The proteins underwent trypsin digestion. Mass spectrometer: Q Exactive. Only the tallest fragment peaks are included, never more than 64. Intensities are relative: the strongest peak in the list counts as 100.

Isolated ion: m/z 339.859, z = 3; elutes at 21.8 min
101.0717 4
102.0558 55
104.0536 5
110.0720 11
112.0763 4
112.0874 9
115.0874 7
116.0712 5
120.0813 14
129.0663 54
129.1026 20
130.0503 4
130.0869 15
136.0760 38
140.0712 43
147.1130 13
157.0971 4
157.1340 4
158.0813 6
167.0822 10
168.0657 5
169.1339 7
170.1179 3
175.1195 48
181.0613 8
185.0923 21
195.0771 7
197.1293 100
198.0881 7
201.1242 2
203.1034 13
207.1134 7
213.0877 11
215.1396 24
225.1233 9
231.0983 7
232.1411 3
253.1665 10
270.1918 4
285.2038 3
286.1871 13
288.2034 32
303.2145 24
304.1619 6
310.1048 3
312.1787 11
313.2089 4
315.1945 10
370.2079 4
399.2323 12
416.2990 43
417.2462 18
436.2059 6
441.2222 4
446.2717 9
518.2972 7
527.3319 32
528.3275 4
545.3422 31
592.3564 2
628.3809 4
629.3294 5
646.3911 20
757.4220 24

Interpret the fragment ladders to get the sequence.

The precursor has m/z 339.859 and charge 3+, which gives a neutral mass of 1016.555 Da.

y ions read from the C-terminal end; the starting point is water plus a proton (19.018):
y1 147.1130: +128.0952 = K
y2 303.2145: +156.1015 = R
y3 416.2990: +113.0845 = L/I
y4 545.3422: +129.0432 = E
y5 646.3911: +101.0489 = T
End of the y ladder to MH+: 371.17 = a gap that this step does not resolve

These singly charged ions give only part of the sequence: [gap 371.17]TELRK. Leu and Ile weigh the same, so both are written L.

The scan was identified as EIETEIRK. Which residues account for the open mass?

- EIE: calculated 371.169, observed 371.17
Total: 1016.550 Da calculated, 1016.555 Da from the precursor.

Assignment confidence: 0.98
Interpreted peaks:
* 102.0558 = a1
* 416.2990 = y3
* 527.3319 = y4-H2O
* 545.3422 = y4
* 757.4220 = y6-H2O
* 303.2145 = y2
* 215.1396 = a2
* 646.3911 = y5
* 129.1026 = y1-H2O
* 130.0869 = y1-NH3
* 286.1871 = y2-NH3
* 147.1130 = y1
* 225.1233 = b2-H2O
* 112.0874 = R-NH3 immonium
* 628.3809 = y5-H2O
* 285.2038 = y2-H2O